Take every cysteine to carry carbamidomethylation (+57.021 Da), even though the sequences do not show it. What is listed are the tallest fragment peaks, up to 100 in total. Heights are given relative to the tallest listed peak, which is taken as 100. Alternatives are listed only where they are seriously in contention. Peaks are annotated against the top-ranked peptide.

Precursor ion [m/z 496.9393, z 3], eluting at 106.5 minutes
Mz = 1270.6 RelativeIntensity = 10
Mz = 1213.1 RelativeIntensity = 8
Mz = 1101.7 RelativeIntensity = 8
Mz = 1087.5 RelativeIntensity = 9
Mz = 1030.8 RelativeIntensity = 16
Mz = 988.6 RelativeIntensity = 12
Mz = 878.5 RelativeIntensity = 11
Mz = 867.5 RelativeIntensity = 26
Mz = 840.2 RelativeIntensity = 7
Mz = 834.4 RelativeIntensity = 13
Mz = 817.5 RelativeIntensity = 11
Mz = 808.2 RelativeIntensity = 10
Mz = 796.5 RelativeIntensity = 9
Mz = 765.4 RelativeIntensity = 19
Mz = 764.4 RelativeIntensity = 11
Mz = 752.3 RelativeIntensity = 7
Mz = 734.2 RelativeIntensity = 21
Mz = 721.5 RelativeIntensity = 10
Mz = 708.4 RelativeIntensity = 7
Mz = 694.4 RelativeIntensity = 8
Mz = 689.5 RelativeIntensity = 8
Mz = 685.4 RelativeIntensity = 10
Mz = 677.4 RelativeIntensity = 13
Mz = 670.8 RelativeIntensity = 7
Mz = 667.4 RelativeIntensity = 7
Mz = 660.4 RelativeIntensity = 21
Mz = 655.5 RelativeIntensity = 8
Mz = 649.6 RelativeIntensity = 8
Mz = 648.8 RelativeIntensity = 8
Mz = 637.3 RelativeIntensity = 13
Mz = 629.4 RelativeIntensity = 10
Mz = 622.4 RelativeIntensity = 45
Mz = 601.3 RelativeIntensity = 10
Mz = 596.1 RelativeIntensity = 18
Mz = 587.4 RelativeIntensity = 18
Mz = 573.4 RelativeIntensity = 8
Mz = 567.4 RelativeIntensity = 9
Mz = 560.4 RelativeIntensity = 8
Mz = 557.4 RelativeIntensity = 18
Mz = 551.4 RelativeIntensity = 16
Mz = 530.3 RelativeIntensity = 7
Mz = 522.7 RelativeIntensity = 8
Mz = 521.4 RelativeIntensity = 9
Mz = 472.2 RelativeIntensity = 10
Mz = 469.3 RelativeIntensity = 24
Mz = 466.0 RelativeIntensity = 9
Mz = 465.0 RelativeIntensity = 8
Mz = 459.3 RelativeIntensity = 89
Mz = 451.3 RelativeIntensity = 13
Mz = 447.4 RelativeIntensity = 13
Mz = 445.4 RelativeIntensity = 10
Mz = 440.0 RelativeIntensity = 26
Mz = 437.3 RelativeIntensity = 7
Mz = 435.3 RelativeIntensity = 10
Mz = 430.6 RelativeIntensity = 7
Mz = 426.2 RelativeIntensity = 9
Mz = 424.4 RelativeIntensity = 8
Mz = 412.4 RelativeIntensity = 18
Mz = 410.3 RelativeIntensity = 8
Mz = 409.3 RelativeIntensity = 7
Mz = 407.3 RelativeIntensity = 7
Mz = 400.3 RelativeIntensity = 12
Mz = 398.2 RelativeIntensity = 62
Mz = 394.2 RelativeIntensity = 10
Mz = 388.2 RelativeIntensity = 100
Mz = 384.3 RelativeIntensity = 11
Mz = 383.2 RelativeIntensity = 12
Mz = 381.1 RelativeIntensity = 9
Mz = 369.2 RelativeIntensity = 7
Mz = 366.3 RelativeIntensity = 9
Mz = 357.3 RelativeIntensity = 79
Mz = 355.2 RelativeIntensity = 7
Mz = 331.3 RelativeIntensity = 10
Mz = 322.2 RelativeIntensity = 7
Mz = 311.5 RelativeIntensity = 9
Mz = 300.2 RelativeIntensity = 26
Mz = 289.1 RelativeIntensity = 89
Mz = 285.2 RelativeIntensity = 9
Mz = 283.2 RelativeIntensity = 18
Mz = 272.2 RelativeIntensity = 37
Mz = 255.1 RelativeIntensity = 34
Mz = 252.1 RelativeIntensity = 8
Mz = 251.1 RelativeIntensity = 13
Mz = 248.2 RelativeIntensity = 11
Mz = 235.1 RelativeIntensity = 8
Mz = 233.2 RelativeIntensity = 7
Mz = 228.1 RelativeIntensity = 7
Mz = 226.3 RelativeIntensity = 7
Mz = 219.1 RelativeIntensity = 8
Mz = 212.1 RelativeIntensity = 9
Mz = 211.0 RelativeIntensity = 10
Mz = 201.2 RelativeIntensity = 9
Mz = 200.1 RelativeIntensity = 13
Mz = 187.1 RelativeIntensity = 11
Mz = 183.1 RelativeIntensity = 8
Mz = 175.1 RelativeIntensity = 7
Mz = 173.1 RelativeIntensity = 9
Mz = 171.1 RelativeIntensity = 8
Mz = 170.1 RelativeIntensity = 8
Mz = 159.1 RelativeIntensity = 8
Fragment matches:
- 175.1: y1
- 289.1: y3
- 388.2: y4
- 459.3: y5
- 622.4: y6
- 272.2: b3
- 409.3: b4
- 867.5: b8
- 1101.7: b10
- 551.4: b10^2
- 648.8: b13-18^2
- 187.1: a2
Best hit: ITGHPTLFYAVGGR
Estimated probability: 99%
Calculated mass: 1487.7885 Da; Bonds covered: 7 of 13; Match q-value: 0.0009; Order taken from the database: I1-G3, P5-F8

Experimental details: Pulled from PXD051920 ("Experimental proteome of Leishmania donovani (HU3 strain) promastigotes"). The sample under study is from Leishmania donovani. Recorded for this sample: strain: HU3; material: promastigote cells; time: mid-logarithmic growth phase; medium: RPMI with 10% fetal bovine serum and hemin. Protease for the digest: trypsin. Run on LTQ Orbitrap Velos. Fragments were measured at unit resolution, so match them within 0.5 m/z.